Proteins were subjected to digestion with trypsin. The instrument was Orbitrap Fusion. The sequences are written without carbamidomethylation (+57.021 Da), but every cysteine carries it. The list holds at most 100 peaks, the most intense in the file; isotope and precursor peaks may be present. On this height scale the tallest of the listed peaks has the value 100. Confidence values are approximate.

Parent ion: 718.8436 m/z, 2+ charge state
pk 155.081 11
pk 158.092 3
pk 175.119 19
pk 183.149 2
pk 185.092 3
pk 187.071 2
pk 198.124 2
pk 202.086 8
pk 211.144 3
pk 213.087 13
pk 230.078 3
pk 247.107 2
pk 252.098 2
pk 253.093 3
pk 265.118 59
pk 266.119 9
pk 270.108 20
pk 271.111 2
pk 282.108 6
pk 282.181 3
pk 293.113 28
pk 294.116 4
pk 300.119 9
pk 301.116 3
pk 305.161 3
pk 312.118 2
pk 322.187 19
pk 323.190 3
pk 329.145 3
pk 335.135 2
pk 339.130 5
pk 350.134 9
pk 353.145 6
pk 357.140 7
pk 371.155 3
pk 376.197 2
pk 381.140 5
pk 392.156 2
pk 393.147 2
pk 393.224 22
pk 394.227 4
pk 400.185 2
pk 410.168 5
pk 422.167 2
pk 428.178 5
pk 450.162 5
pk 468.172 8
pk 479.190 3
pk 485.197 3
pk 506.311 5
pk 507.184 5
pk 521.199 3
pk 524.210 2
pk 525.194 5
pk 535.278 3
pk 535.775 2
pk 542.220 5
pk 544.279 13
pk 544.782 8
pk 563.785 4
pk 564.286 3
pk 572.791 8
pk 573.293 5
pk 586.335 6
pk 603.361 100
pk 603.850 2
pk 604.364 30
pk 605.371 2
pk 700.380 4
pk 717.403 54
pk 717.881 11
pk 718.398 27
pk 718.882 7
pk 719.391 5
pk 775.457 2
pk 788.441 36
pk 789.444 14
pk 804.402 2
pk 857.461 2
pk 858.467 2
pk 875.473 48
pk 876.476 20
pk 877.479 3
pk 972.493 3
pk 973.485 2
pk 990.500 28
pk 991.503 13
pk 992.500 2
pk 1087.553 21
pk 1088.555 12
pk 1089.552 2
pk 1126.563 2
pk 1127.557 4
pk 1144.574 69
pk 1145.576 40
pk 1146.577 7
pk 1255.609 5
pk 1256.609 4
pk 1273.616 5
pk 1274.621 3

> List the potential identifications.
YEGPDSANPLAFR
Reliability: 99%

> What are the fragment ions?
{"175.12": "y1+", "322.19": "y2+", "393.22": "y3+", "506.31": "y4+", "603.36": "y5+", "788.44": "y7+", "875.47": "y8+", "990.50": "y9+", "1087.55": "y10+", "544.28": "y10++", "1144.57": "y11+", "572.79": "y11++", "1273.62": "y12+", "293.11": "b2+", "350.13": "b3+", "158.09": "y1-NH3+", "305.16": "y2-NH3+", "376.20": "y3-NH3+", "586.34": "y5-NH3+", "700.38": "y6-NH3+", "857.46": "y8-H2O+", "972.49": "y9-H2O+", "535.28": "y10-H2O++", "1126.56": "y11-H2O+", "1127.56": "y11-NH3+", "563.79": "y11-H2O++", "1255.61": "y12-H2O+", "265.12": "a2+", "155.08": "internal-GP", "183.15": "internal-PL-CO", "185.09": "internal-PD-CO", "187.07": "internal-EG", "211.14": "internal-PL", "213.09": "internal-PD", "270.11": "internal-GPD", "282.11": "internal-PDS-H2O", "282.18": "internal-PLA", "300.12": "internal-PDS", "357.14": "internal-GPDS", "371.16": "internal-PDSA", "485.20": "internal-PDSAN", "266.12": "a2+ 13C", "271.11": "internal-GPD 13C", "294.12": "b2+ 13C", "323.19": "y2+ 13C", "394.23": "y3+ 13C", "535.78": "y10-H2O++ 13C", "544.78": "y10++ 13C", "564.29": "y11-H2O++ 13C", "573.29": "y11++ 13C", "604.36": "y5+ 13C", "605.37": "y5+ 13C2", "789.44": "y7+ 13C", "858.47": "y8-H2O+ 13C", "876.48": "y8+ 13C", "877.48": "y8+ 13C2", "991.50": "y9+ 13C", "992.50": "y9+ 13C2", "1088.56": "y10+ 13C", "1089.55": "y10+ 13C2", "1145.58": "y11+ 13C", "1146.58": "y11+ 13C2", "1256.61": "y12-H2O+ 13C", "1274.62": "y12+ 13C"}

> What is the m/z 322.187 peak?
m/z 322.187 is assigned as y2+, that is, the last 2 residues (FR), charge 1+.

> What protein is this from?
Xylose isomerase (xylA, Q5LV46, Ruegeria pomeroyi), residues 13 to 25.

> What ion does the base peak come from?
It is y5+ at m/z 603.361: the last 5 residues (PLAFR), charge 1+.